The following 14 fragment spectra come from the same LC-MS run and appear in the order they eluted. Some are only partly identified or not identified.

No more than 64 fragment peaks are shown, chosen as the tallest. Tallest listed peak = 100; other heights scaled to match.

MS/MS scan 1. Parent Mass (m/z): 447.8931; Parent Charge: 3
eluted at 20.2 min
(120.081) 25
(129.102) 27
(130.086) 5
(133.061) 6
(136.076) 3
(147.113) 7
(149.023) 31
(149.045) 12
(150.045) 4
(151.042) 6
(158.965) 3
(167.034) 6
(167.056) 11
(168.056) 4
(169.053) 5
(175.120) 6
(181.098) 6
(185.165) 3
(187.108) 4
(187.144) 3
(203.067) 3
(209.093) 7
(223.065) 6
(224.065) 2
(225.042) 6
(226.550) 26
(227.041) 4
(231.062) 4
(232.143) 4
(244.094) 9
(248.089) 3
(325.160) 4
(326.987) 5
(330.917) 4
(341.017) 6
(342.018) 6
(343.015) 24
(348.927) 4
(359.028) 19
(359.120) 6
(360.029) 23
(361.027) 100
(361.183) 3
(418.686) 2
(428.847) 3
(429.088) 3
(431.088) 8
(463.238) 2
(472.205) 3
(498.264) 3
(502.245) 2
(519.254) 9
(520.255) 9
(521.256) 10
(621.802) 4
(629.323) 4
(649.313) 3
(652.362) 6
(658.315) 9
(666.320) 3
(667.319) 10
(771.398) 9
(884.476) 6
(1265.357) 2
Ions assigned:
* 147.113 = y1
* 521.256 = y5
* 658.315 = y6
* 771.398 = y7
* 884.476 = y8
* 621.802 = y11++
* 129.102 = y1-H2O
* 130.086 = y1-NH3
* 498.264 = y9-NH3++
* 187.108 = a2
Best match: VDDQIIHSTGEK
Posterior probability: 90%
Also possible: none found
Calculated monoisotopic mass: 1340.6572 Da | Mass error: +0.2 ppm | Bond coverage: 6 of 11 | Protein: Carrier domain-containing protein (FOMPIDRAFT_1169721, S8F6C6) | Observed mass: 1340.657 Da

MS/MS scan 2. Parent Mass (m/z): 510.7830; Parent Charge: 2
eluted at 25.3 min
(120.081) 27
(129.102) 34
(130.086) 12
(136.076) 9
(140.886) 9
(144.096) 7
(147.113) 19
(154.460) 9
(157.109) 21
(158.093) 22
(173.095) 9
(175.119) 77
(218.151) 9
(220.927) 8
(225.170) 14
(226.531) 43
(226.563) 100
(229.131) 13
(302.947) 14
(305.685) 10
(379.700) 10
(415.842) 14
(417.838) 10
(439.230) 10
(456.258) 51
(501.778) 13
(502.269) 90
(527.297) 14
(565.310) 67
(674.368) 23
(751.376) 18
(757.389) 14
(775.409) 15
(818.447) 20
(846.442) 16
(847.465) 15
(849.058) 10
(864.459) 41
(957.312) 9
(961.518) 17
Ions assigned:
* 175.119 = y1
* 565.310 = y5
* 751.376 = y7
* 864.459 = y8
* 456.258 = b4
* 527.297 = b5
* 674.368 = b6
* 775.409 = b7
* 846.442 = b8
* 157.109 = y1-H2O
* 158.093 = y1-NH3
* 229.131 = y2-NH3
* 439.230 = b4-NH3
* 757.389 = b7-H2O
* 379.700 = b7-NH3++
* 501.778 = p-H2O++
* 502.269 = p-NH3++
* 120.081 = imm(F)
Best match: RLADAFTAR
Posterior probability: 99%
Also possible: none found
Calculated monoisotopic mass: 1019.5512 Da | Mass error: +0.2 ppm | Bond coverage: 7 of 8 | Protein: Alanine--tRNA ligase (ALA1, S8E422) | Observed mass: 1019.551 Da

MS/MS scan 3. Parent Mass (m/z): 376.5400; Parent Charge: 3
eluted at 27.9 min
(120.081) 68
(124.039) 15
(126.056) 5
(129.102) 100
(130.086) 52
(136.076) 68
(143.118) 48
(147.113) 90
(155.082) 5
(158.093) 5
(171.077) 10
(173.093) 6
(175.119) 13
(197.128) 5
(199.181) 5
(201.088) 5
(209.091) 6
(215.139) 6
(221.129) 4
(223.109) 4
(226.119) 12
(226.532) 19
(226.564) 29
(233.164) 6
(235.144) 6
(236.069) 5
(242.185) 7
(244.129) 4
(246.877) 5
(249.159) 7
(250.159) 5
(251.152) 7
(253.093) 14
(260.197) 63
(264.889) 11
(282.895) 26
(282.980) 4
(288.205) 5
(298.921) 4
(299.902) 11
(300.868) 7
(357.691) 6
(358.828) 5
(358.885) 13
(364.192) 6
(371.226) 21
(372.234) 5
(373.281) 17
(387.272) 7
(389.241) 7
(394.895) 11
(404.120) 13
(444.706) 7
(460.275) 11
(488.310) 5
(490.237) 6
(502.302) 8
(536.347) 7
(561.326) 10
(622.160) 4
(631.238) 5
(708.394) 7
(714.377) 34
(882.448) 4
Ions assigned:
* 175.119 = y1
* 288.205 = y2
* 387.272 = y3
* 502.302 = y4
* 714.377 = y6
* 357.691 = y6++
* 158.093 = y1-NH3
* 143.118 = a2
Best match: GIDKPDDVLR
Posterior probability: 90%
Also possible: none found
Calculated monoisotopic mass: 1126.5982 Da | Mass error: -0.1 ppm | Bond coverage: 5 of 9 | Protein: Zn(2)-C6 fungal-type domain-containing protein (FOMPIDRAFT_1048652, S8E8Z9) | Observed mass: 1126.598 Da

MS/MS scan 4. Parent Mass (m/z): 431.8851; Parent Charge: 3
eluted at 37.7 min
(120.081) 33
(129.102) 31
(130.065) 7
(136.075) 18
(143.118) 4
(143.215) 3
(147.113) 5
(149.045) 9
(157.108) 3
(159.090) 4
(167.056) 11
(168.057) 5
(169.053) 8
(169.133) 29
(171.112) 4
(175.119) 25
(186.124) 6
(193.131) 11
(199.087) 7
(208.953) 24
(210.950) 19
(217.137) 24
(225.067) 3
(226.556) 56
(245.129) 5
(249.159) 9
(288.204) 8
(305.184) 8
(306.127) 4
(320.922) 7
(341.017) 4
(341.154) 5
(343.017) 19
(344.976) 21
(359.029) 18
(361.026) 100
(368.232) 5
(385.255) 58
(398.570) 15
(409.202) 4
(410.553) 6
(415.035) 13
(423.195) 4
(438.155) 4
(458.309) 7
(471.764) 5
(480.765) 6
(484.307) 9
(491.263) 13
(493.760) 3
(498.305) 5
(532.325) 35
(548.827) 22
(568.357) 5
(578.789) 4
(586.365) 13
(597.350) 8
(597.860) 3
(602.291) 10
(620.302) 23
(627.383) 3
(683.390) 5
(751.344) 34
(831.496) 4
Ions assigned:
* 175.119 = y1
* 288.204 = y2
* 385.255 = y3
* 193.131 = y3++
* 532.325 = y4
* 831.496 = y7
* 480.765 = y8++
* 157.108 = y1-H2O
* 368.232 = y3-NH3
* 471.764 = y8-H2O++
* 306.127 = a2
* 410.553 = p-CH4SO+++
* 120.081 = imm(F)
* 159.090 = imm(W)
Best match: M(ox)WENGKFPIR
Posterior probability: 99%
Also possible: none found
Calculated monoisotopic mass: 1292.6336 Da | Mass error: -0.1 ppm | Bond coverage: 6 of 9 | Protein: fumarate reductase (NADH) (FOMPIDRAFT_1025451, S8FCR1) | Observed mass: 1292.633 Da

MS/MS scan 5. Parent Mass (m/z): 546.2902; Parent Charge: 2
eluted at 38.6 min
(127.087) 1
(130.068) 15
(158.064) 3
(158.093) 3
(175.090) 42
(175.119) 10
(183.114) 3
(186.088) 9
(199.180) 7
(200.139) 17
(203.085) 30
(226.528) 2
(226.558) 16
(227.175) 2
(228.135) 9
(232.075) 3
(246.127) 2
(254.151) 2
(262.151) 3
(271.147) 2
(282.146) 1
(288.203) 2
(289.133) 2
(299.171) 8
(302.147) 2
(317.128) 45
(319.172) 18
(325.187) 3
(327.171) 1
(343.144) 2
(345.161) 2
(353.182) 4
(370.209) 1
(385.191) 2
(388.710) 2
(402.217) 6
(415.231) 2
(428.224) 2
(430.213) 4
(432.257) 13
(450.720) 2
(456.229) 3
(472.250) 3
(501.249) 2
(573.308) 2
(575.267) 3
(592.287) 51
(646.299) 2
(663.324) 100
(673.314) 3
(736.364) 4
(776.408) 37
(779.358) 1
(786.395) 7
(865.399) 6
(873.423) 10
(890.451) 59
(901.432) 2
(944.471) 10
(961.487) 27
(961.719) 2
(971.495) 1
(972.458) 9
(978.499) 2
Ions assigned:
* 175.119 = y1
* 472.250 = y4
* 736.364 = y6
* 865.399 = y7
* 978.499 = y8
* 227.175 = b2
* 158.093 = y1-NH3
* 199.180 = a2
Best match: LLEYTPEAR
Posterior probability: 90%
Also possible: none found
Calculated monoisotopic mass: 1090.5659 Da | Mass error: -0.0 ppm | Bond coverage: 5 of 8 | Observed mass: 1090.566 Da
Probable co-eluting peptide: MANLAC(cam)IGSR, 2+, precursor 546.77. Ions: b2 203.085, y2 262.151, b3 317.128, y3 319.172, b4 430.213, y4 432.257, b5 501.249, y5 592.287, y6 663.324, y7 776.408, y8 890.451, y9 961.487

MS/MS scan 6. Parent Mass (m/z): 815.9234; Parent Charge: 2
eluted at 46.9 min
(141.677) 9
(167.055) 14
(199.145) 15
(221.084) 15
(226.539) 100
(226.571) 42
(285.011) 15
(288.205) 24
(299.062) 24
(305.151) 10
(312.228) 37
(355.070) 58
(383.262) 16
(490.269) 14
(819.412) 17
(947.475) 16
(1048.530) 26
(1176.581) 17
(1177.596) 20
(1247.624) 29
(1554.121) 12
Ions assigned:
* 288.205 = y2
* 490.269 = y4
* 819.412 = y7
* 947.475 = y8
* 1048.530 = y9
* 1176.581 = y10
* 1247.624 = y11
Best match: VGGGIAQTQLTDSDIR
Posterior probability: 90%
Also possible: none found
Calculated monoisotopic mass: 1629.8322 Da | Mass error: +0.0 ppm | Bond coverage: 7 of 15 | Protein: DNA replication licensing factor MCM3 (FOMPIDRAFT_154174, S8EM26) | Observed mass: 1629.832 Da

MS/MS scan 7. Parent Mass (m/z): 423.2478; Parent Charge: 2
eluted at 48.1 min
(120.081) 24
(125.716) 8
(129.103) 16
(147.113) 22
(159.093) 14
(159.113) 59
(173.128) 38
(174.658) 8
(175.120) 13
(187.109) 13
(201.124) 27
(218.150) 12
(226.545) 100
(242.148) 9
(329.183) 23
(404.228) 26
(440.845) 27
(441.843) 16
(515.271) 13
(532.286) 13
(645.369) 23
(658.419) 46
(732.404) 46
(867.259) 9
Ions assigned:
* 147.113 = y1
* 218.150 = y2
* 404.228 = y3
* 532.286 = y4
* 645.369 = y5
* 732.404 = y6
* 201.124 = b2
* 129.103 = y1-H2O
* 173.128 = a2
* 329.183 = internal SIQ
* 159.093 = imm(W)
Best match: LSIQWAK
Posterior probability: 99%
Also possible: none found
Calculated monoisotopic mass: 844.4807 Da | Mass error: +0.4 ppm | Bond coverage: 6 of 6 | Observed mass: 844.481 Da

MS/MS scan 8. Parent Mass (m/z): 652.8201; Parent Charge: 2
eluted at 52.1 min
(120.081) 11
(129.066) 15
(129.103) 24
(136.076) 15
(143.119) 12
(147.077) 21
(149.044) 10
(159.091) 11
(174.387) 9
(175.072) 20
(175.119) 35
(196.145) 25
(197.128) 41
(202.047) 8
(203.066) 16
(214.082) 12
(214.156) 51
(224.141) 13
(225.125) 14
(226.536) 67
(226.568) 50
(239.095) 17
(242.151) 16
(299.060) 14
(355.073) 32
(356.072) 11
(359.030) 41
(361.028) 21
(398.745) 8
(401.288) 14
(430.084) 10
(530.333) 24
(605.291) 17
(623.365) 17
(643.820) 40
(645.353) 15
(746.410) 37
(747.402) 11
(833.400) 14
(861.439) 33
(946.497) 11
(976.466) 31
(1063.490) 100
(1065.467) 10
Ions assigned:
* 175.119 = y1
* 401.288 = y3
* 530.333 = y4
* 645.353 = y5
* 746.410 = y6
* 861.439 = y7
* 976.466 = y8
* 1063.490 = y9
* 242.151 = b2
* 224.141 = b2-H2O
* 225.125 = b2-NH3
* 214.156 = a2
* 643.820 = p-H2O++
* 175.072 = internal SD-CO
* 203.066 = internal SD
Best match: QLSDDTDELLR
Posterior probability: 99%
Also possible: none found
Calculated monoisotopic mass: 1303.6256 Da | Mass error: +0.1 ppm | Bond coverage: 8 of 10 | Protein: LCCL domain-containing protein (FOMPIDRAFT_1046382, S8EFQ3) | Observed mass: 1303.626 Da

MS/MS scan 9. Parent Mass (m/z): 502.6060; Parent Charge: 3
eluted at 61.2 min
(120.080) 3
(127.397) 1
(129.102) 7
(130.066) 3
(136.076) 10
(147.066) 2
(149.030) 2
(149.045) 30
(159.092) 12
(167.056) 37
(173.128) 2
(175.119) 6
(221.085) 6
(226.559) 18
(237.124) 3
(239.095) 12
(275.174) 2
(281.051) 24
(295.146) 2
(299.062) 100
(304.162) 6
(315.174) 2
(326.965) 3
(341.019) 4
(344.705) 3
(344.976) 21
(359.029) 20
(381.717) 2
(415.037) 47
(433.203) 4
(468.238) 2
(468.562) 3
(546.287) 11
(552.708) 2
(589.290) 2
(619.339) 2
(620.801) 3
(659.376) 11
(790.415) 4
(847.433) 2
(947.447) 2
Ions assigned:
* 175.119 = y1
* 304.162 = y2
* 433.203 = y3
* 546.287 = y4
* 659.376 = y5
* 790.415 = y6
* 619.339 = b5
* 847.433 = b7
* 136.076 = imm(Y)
Best match: VKDLYPMLLEER
Posterior probability: 90%
Also possible: none found
Calculated monoisotopic mass: 1504.7960 Da | Mass error: +0.1 ppm | Bond coverage: 7 of 11 | Observed mass: 1504.796 Da

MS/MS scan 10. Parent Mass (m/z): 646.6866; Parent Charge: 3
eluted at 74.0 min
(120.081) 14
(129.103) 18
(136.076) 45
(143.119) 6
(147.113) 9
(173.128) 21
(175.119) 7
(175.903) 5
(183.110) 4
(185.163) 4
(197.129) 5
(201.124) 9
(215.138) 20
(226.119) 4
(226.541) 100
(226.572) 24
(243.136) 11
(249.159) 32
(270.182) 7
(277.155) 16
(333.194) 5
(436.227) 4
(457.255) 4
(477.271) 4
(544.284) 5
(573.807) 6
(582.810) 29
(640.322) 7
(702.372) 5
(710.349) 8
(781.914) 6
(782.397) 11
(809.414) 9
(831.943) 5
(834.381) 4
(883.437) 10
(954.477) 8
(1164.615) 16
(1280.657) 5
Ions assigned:
* 175.119 = y1
* 457.255 = y5
* 544.284 = y6
* 782.397 = y8
* 883.437 = y9
* 954.477 = y10
* 1164.615 = y12
* 582.810 = y12++
* 640.322 = y13++
* 781.914 = y16++
* 277.155 = b2
* 573.807 = y12-H2O++
* 249.159 = a2
* 270.182 = internal LVG
* 136.076 = imm(Y)
Best match: YLVGLLDPLATHTSPGGAR
Posterior probability: 99%
Also possible: none found
Calculated monoisotopic mass: 1937.0371 Da | Mass error: +0.5 ppm | Bond coverage: 10 of 18 | Protein: DUF2264 domain-containing protein (FOMPIDRAFT_1061956, S8E1K3) | Observed mass: 1937.038 Da

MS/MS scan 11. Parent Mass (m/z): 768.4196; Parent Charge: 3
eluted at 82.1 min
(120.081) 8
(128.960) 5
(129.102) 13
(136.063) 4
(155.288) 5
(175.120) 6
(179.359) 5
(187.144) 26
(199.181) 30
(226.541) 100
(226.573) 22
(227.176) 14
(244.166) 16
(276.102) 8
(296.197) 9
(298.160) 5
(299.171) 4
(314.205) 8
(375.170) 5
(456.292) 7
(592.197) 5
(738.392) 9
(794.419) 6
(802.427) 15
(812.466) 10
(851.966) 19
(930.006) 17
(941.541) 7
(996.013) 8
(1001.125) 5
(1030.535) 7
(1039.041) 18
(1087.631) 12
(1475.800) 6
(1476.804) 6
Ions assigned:
* 175.120 = y1
* 456.292 = y4
* 812.466 = y7
* 1087.631 = y9
* 1475.800 = y13
* 738.392 = y13++
* 802.427 = y14++
* 851.966 = y15++
* 930.006 = y17++
* 1039.041 = y19++
* 227.176 = b2
* 314.205 = b3
* 1030.535 = b10
* 296.197 = b3-H2O
* 199.181 = a2
* 276.102 = internal SMG
* 375.170 = internal SMGV
* 120.081 = imm(F)
* 1476.804 = y13 iso1
Best match: LLSMGVVQDSSVFKEINPAIR
Posterior probability: 99%
Also possible: none found
Calculated monoisotopic mass: 2302.2355 Da | Mass error: +0.6 ppm | Bond coverage: 11 of 20 | Protein: Septin-type G domain-containing protein (FOMPIDRAFT_1022136, S8FS06) | Observed mass: 2302.237 Da

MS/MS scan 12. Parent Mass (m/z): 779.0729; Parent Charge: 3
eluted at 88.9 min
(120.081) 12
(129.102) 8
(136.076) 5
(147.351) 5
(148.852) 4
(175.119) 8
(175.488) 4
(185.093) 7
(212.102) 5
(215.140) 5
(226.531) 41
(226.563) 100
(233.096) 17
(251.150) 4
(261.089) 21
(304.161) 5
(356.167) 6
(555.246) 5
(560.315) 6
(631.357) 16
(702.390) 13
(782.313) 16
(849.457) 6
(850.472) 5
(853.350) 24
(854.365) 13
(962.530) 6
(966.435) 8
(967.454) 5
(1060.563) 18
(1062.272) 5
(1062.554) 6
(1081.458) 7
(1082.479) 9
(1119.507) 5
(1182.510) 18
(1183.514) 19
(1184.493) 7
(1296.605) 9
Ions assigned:
* 175.119 = y1
* 560.315 = y5
* 631.357 = y6
* 702.390 = y7
* 849.457 = y8
* 1060.563 = b10
* 120.081 = imm(F)
Best match: LGIVNSIFDTQSPNFAATANVR
Posterior probability: 90%
Also possible: none found
Calculated monoisotopic mass: 2334.1968 Da | Mass error: +0.0 ppm | Bond coverage: 6 of 21 | Protein: Transcription elongation factor SPT5 (FOMPIDRAFT_1035595, S8EE70) | Observed mass: 2334.197 Da
Probable co-eluting peptide: EMITDLASMMEER, 2+, precursor 778.34. Ions: b2 261.089, y2 304.161, y6 782.313, y7 853.350, y8 966.435, y9 1081.458, y10 1182.510

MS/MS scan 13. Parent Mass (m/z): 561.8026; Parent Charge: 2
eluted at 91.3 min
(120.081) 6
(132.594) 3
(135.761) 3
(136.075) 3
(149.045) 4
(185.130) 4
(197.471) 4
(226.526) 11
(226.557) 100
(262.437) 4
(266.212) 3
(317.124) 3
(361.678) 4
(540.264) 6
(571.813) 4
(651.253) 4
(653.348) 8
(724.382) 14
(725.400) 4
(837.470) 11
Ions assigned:
* 540.264 = y4
* 653.348 = y5
* 724.382 = y6
* 837.470 = y7
* 120.081 = imm(F)
Best match: ADVIALFMSR
Posterior probability: 45%
Also possible: ADVLALFMSR (45%)
Leucine and isoleucine cannot be told apart here.
Observed mass: 1121.591 Da

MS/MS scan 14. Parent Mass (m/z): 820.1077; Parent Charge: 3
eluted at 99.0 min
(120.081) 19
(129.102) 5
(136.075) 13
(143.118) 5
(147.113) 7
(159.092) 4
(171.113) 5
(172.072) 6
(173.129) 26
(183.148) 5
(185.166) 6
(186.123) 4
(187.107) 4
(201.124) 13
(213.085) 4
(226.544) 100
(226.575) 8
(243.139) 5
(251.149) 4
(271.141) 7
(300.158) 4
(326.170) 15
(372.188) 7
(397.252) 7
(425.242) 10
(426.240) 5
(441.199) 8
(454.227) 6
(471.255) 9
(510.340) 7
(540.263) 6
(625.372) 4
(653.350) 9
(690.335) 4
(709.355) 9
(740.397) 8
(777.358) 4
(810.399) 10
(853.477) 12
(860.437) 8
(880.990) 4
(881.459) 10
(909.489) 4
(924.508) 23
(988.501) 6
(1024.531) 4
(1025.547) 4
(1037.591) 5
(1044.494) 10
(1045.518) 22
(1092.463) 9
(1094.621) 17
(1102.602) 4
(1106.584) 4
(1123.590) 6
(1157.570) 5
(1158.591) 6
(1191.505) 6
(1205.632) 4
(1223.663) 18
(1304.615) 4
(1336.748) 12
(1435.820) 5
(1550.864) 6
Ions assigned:
* 147.113 = y1
* 690.335 = y6
* 860.437 = y8
* 988.501 = y10
* 1045.518 = y11
* 171.113 = b2
* 129.102 = y1-H2O
* 201.124 = y2-NH3
* 143.118 = a2
* 120.081 = imm(F)
Best match: LGAEVTVIEFLGAIGGAGIDEEVAK
Posterior probability: 90%
Also possible: none found
Calculated monoisotopic mass: 2457.3003 Da | Mass error: +0.4 ppm | Bond coverage: 6 of 24 | Protein: Dihydrolipoyl dehydrogenase (FOMPIDRAFT_1026419, S8DJU4) | Observed mass: 2457.301 Da

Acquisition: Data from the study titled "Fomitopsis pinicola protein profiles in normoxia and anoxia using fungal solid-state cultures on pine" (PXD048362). Material from Fomitopsis pinicola was analysed. The protease used was trypsin. Mass spectrometer: Orbitrap Exploris 480.